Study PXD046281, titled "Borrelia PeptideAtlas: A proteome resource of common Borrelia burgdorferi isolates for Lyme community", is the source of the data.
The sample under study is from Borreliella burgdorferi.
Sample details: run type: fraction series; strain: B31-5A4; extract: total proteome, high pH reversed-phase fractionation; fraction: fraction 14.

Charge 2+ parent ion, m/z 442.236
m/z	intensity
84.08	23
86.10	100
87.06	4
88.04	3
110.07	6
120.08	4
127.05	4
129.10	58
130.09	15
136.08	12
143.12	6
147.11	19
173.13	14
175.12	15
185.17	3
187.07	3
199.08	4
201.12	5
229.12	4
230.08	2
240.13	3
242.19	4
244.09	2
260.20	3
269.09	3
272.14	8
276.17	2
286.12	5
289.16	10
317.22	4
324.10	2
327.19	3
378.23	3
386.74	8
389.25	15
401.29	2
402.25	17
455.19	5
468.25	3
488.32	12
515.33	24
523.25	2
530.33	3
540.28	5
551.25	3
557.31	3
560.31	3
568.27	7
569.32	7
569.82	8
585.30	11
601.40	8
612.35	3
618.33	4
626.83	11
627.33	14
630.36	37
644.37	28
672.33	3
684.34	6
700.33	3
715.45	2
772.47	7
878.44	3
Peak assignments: y1 +R (175.12), y3 +GG (289.16), y4 +I (402.25), y5 +I (515.33), y6 +E (644.37), y3-NH3 (272.14), imm. L/I (86.10)
Peptide: (pyro)-EAGEIIGGR (99%)
Modifications: cyclisation to pyroglutamate on the N-terminus
Calculated monoisotopic mass: 882.4559 Da
Matched intensity: 32%
Residues the ladder does not order: E1-G3